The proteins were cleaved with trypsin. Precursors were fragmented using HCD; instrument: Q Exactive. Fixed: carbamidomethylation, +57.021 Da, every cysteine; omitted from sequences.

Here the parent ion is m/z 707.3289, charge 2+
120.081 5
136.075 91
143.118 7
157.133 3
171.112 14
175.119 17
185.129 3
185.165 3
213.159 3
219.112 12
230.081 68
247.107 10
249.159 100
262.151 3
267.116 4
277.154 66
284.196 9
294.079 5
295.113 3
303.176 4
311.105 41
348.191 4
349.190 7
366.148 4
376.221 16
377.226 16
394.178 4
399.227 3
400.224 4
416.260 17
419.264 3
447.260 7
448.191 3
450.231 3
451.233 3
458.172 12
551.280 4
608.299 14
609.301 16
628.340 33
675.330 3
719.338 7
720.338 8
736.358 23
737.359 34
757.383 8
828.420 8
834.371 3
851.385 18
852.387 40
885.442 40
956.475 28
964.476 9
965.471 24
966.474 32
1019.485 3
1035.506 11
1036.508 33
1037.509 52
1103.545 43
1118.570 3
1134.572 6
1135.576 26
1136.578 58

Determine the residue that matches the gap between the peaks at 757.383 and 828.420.
The spacing of 71.037 matches alanine (A), whose residue mass is 71.037.

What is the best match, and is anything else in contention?
YM(ox)FAGAEPDIQR
Match confidence: 99%

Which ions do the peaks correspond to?
175.119,y1
303.176,y2
416.260,y3
628.340,y5
757.383,y6
828.420,y7
885.442,y8
956.475,y9
1103.545,y10
311.105,b2
458.172,b3
247.107,b2-CH4SO
394.178,b3-CH4SO
675.330,p-CH4SO++
366.148,internal-M(ox)FA
120.081,imm F
136.075,imm Y

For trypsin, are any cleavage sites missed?
No site was missed.